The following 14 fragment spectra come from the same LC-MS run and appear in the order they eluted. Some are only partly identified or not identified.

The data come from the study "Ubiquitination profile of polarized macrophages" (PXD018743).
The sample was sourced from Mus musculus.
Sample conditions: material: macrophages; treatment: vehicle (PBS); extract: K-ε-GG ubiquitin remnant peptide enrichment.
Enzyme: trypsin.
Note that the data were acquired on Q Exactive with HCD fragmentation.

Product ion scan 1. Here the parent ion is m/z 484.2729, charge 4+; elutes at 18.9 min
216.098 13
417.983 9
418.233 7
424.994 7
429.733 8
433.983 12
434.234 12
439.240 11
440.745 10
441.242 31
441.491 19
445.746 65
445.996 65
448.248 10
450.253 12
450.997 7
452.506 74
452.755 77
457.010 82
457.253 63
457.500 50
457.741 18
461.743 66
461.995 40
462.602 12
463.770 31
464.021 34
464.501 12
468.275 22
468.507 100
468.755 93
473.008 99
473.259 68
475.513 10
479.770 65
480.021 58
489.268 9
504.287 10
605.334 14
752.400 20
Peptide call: none found
Neutral mass: 1933.062 Da

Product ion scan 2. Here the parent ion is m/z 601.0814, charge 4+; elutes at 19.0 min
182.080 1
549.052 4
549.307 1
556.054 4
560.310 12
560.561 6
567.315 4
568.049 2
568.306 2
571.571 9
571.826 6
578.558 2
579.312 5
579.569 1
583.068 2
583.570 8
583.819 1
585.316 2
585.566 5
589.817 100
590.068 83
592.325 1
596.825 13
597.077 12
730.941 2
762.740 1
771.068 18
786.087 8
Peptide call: no peptide assigned
Neutral mass: 2400.296 Da

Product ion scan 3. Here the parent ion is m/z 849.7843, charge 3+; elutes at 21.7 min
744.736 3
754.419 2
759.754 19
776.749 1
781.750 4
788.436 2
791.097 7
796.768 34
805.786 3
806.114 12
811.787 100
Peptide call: no peptide assigned
Neutral mass: 2546.331 Da

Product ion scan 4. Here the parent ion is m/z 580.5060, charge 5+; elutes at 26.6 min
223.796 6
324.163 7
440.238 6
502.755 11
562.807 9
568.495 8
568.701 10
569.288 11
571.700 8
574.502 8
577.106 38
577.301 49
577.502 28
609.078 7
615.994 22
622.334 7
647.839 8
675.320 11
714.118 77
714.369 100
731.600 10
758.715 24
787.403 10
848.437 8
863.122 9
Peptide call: unidentified
Neutral mass: 2897.494 Da

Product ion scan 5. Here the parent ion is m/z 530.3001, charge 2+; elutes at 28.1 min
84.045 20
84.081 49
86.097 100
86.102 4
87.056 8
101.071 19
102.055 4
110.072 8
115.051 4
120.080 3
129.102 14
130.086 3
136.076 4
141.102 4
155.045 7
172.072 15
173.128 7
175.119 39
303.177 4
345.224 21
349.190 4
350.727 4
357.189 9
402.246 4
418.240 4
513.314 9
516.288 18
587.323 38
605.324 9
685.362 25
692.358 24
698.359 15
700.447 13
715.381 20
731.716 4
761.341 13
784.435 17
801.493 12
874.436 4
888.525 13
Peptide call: GNSTLK[GG]GLR (tentative)
Neutral mass: 1058.586 Da
Peak labels: immonium L/I 86.097; immonium N 87.056; b(2)-NH3 155.045; b(2) 172.072; y(1) 175.119; y(3) 345.224; y(5)++ 350.727; y(5) 700.447; b(6) 715.381; y(6) 801.493; y(7) 888.525

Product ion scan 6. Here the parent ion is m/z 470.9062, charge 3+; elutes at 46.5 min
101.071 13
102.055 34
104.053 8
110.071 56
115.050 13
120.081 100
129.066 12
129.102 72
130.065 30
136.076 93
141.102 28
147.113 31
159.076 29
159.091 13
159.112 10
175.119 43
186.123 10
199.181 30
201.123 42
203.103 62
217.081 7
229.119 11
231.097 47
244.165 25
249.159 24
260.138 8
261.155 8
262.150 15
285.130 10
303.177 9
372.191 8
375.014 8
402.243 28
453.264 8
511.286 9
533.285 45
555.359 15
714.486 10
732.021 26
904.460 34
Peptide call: TEYLEK[GG]MVQR (fairly confident)
Calculated monoisotopic mass: 1409.6973 Da; Bond coverage: 6 of 9; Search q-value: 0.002; Protein: Structural maintenance of chromosomes protein 5 (Smc5, Q8CG46); Organism: Mus musculus; Neutral mass: 1409.697 Da
Peak labels: immonium Q 101.071; immonium E 102.055; immonium M 104.053; immonium Y 136.076; y(1) 175.119; a(2) 203.103; b(2) 231.097; y(2) 303.177; y(3) 402.243; y(4) 533.285; y(6) 904.460

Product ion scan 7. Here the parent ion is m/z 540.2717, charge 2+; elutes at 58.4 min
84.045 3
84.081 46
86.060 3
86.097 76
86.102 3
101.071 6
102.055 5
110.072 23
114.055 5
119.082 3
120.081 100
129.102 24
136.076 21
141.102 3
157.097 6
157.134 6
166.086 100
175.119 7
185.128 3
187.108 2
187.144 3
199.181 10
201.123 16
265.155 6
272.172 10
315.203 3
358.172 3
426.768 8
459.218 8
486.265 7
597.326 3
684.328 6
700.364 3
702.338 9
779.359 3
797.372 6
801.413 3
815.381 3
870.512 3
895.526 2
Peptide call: no confident match
Neutral mass: 1078.529 Da

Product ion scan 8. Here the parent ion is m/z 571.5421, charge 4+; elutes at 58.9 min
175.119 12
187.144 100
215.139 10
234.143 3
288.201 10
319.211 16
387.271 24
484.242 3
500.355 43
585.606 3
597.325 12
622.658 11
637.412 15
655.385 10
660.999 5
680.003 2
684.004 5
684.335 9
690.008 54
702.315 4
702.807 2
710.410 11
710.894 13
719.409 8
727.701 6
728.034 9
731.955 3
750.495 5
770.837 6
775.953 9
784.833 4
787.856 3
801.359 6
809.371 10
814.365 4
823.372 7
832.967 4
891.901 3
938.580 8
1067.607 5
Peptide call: no confident match
Neutral mass: 2282.139 Da

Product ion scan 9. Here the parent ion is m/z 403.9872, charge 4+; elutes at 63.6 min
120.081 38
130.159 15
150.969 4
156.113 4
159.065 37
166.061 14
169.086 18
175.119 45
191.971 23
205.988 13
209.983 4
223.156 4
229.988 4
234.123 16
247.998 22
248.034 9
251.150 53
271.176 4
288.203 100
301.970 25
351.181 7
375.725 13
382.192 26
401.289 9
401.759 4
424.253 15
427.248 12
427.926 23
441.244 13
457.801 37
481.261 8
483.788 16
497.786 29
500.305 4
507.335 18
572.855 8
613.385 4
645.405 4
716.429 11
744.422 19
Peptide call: not identified
Neutral mass: 1611.920 Da

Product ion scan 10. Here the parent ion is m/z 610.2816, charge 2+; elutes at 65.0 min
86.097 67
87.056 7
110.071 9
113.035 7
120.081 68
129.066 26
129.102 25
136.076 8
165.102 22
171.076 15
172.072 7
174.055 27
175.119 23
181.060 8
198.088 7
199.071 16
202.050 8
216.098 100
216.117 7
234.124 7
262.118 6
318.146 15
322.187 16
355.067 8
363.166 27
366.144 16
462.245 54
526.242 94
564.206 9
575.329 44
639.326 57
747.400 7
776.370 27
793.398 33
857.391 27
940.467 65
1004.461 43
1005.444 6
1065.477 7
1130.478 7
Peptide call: SQFLDHEDTK (doubtful)
Neutral mass: 1218.549 Da
Peak labels: immonium L/I 86.097; immonium H 110.071; immonium F 120.081; y(1)-H2O 129.102; b(2)-H2O 198.088; b(2)-NH3 199.071; b(2) 216.098; b(3) 363.166; b(7) 857.391; y(8) 1004.461

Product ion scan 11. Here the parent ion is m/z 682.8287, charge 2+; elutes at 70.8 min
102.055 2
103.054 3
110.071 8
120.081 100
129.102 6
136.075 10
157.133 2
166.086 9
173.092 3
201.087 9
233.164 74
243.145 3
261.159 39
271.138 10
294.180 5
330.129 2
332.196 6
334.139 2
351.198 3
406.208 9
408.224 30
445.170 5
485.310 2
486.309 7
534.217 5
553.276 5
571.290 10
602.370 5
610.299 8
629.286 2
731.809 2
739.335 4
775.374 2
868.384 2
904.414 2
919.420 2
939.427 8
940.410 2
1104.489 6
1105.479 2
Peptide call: no reliable match
Neutral mass: 1363.643 Da

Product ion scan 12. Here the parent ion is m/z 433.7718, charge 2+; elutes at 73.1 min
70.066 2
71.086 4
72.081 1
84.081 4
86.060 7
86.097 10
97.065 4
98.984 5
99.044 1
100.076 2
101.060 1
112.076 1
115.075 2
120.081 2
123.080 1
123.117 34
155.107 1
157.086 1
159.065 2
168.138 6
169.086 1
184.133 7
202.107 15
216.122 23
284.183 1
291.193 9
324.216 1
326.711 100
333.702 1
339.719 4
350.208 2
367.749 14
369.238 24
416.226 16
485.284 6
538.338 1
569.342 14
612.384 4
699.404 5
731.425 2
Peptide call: unassigned
Neutral mass: 865.529 Da

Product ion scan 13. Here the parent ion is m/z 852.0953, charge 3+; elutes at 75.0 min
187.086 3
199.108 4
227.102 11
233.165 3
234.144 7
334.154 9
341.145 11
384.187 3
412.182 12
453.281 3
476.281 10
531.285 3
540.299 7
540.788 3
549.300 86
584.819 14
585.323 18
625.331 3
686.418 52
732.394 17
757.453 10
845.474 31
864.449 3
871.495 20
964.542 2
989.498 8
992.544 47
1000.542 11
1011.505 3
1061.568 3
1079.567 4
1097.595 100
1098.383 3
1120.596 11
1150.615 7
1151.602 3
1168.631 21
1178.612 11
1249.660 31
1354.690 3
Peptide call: none found
Neutral mass: 2553.264 Da

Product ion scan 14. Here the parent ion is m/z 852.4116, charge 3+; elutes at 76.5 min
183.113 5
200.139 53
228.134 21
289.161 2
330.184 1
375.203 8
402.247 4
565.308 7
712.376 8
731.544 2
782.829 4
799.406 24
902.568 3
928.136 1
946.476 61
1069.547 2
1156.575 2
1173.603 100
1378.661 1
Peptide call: none found
Neutral mass: 2554.213 Da